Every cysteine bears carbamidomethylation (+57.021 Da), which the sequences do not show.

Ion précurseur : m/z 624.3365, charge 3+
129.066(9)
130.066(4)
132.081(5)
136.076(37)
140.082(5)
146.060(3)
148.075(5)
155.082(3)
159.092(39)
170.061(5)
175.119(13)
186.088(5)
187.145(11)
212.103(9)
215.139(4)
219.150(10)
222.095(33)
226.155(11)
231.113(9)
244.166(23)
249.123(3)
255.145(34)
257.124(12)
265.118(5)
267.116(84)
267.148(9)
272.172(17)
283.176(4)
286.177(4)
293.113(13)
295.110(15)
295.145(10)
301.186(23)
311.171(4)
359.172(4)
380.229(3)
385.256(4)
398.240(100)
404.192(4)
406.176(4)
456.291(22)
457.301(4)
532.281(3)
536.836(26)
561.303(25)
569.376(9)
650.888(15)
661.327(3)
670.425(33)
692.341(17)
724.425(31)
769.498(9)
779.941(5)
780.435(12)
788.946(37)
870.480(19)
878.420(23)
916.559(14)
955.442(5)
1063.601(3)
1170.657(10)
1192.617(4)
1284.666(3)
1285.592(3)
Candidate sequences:
1) MYEFLDRFVTIALPR | 99%
Modified residues: none | Monoisotopic mass: 1869.9811 Da | Precursor error: +3.5 ppm | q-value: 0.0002 | Neutral mass: 1869.988 Da
Peak labels:
mz,ion
267.116,a2
788.946,y13 2+
136.076,Imm-Y
255.145,y2-NH3
670.425,y6
724.425,y12 2+
536.836,y9 2+
456.291,y4
870.480,y14 2+
272.172,y2
295.110,b2
650.888,y11 2+
916.559,y8
175.119,y1
293.113,int YE
780.435,y13-NH3 2+
187.145,int TI-CO
1170.657,y10-NH3
569.376,y5
769.498,y7
779.941,y13-H2O 2+
265.118,int YE-CO
955.442,b7
215.139,int TI
286.177,int TIA
385.256,y3
1285.592,b10-NH3

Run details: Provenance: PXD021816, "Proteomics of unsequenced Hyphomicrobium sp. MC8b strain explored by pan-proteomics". Species: Hyphomicrobium sp. MC8b. Conditions of this sample: strain: MC8b; material: cells; medium: mineral minimal medium; time: exponential phase; genome: PRJEB40967. For digestion, trypsin was used. MS used: Q Exactive HF.